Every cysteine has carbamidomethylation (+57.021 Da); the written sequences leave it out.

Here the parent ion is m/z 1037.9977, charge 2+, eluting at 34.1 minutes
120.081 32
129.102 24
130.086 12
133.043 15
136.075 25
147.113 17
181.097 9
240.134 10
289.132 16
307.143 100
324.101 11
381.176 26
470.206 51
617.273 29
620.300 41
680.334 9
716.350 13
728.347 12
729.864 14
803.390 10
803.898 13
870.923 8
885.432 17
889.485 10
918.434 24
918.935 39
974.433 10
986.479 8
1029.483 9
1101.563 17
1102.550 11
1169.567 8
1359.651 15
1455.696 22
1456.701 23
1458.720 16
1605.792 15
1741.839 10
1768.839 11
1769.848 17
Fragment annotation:
mz,ion
307.143,y2
470.206,y3
620.300,b6
918.935,y15++ 13C
120.081,immonium F
617.273,y4
381.176,PPAD internal
136.075,immonium Y
918.434,y15++
129.102,y1-H2O
1456.701,y11 13C
1455.696,y11
1769.848,b15 13C
147.113,y1
1101.563,b10
1458.720,b13
289.132,y2-H2O
1605.792,b14
133.043,immonium C(cam)
1359.651,b12
729.864,b13++
803.898,b14++ 13C
716.350,y5
728.347,y11++
130.086,y1-NH3
324.101,YC internal
1768.839,b15
803.390,b14++
974.433,y7
889.485,b8
240.134,b2
680.334,b12++
1029.483,precursor-NH3++
Candidate: [-17.0265]-QKPPADLRPDEEVFYCK
Confidence: near certain, 99%
Modified residues: cyclisation to pyroglutamate on the N-terminus | Chemical formula: C93H139N23O29S | Calculated monoisotopic mass: 2073.9830 Da | Matched intensity: 91% | Backbone bonds with an ion: 9 of 16 | Protein's organism: Homo sapiens | Precursor neutral mass: 2073.981 Da

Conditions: Sample: Homo sapiens. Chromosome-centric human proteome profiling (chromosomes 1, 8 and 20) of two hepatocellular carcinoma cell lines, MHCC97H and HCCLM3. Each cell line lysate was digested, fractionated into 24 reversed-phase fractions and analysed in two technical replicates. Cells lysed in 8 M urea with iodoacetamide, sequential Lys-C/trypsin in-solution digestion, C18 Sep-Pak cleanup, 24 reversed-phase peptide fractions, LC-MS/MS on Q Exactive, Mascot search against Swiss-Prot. Sample details: run type: fraction series; strain: HCCLM3; material: cells; health: hepatocellular carcinoma; method: Q Exactive, data-dependent LC-MS/MS. Note that fragmentation was by HCD.